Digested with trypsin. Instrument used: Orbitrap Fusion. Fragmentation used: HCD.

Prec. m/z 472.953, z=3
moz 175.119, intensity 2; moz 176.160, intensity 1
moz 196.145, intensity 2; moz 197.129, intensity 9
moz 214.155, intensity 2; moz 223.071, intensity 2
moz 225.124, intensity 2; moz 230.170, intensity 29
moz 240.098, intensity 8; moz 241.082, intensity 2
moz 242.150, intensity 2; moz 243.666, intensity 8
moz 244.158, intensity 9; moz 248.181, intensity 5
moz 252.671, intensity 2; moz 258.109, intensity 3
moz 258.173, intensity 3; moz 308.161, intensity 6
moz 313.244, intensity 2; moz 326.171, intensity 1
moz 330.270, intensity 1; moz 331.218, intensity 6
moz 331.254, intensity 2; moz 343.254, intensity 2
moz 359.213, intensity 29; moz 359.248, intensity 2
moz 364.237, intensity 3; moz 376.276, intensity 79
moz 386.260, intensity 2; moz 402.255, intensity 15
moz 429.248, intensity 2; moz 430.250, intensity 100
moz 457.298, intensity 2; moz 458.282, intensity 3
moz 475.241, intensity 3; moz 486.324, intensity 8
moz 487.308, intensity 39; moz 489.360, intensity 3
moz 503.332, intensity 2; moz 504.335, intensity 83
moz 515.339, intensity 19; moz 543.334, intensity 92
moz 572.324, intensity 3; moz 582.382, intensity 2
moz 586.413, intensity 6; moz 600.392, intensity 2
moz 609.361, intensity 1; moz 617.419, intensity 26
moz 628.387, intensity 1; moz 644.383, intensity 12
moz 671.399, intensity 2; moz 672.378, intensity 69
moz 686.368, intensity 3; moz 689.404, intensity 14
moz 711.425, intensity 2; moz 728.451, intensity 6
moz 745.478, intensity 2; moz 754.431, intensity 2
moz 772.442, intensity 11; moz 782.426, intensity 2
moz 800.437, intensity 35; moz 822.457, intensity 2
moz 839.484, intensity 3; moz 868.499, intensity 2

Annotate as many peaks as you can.
- b2, 430.250
- b3, 543.334
- y2, 504.335
- y1, 376.276
- b4, 672.378
- y2-NH3, 487.308
- b5, 800.437
- b1, 359.213
- whole tag, 230.170
- y3, 617.419
- a3, 515.339
- a2, 402.255
- a4, 644.383
- a5, 772.442
- y2-NH3(2+), 244.158
- int(EQ-H2O), 240.098
- y2-H2O, 486.324
- y4-NH3, 728.451
- a1, 331.218
- int(EQ), 258.109
- y4, 745.478
- y5-NH3(2+), 429.248
- int(QL-CO), 214.155
- b5-H2O, 782.426
- int(QL), 242.150
- y1-NH3, 359.248
- y3-NH3, 600.392
- y2(2+), 252.671

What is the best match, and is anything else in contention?
1) (tmt)-EAIEQLQK(tmt) (confidence 0.99)

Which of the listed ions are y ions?
y1, y2, y3 and y4.

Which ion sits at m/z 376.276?
m/z 376.276 is due to y1, that is, the last residue (K), charge 1+.

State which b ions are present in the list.
b1, b2, b3, b4 and b5.